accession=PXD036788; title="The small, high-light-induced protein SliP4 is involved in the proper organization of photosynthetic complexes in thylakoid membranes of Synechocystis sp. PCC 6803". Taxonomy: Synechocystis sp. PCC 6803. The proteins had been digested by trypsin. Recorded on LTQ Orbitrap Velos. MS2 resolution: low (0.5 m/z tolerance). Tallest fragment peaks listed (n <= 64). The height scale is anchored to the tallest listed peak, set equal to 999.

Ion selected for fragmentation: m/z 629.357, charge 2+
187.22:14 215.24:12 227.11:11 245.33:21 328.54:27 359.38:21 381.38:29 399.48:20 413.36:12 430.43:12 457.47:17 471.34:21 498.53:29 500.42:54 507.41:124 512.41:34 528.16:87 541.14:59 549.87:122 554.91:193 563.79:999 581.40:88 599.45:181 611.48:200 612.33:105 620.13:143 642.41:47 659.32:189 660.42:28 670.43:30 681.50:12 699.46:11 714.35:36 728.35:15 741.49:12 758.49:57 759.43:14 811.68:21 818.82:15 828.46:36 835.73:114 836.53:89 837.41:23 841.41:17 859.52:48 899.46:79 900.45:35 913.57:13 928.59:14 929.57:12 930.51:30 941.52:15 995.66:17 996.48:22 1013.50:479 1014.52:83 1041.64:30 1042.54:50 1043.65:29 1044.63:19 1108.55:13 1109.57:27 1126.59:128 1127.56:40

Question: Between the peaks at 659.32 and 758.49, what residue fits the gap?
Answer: The distance between the peaks is 99.17, which fits the residue mass of valine (V), 99.07.

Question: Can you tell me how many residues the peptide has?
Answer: Length: 12 residues.

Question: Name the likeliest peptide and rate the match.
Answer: ILTATVDNANIL
Confidence: 0.99

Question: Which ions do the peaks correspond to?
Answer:
| m/z | ion |
|---|---|
| 245.33 | y2 |
| 359.38 | y3 |
| 659.32 | y6 |
| 758.49 | y7 |
| 859.52 | y8 |
| 930.51 | y9 |
| 500.42 | b5 |
| 599.45 | b6 |
| 714.35 | b7 |
| 828.46 | b8 |
| 899.46 | b9 |
| 1013.50 | b10 |
| 1126.59 | b11 |
| 642.41 | y6-NH3 |
| 381.38 | b4-H2O |
| 581.40 | b6-H2O |
| 996.48 | b10-NH3 |
| 1109.57 | b11-NH3 |
| 620.13 | prec-H2O(2+) |
| 660.42 | y6 iso1 |
| 759.43 | y7 iso1 |
| 900.45 | b9 iso1 |

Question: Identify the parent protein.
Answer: Keratin, type I cytoskeletal 17 (KRT17, Q04695, Homo sapiens), residues 145 to 156.

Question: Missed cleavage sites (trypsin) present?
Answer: No missed sites.

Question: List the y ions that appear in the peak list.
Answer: y2, y3, y6, y7, y8 and y9.

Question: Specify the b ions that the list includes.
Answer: b5, b6, b7, b8, b9, b10 and b11.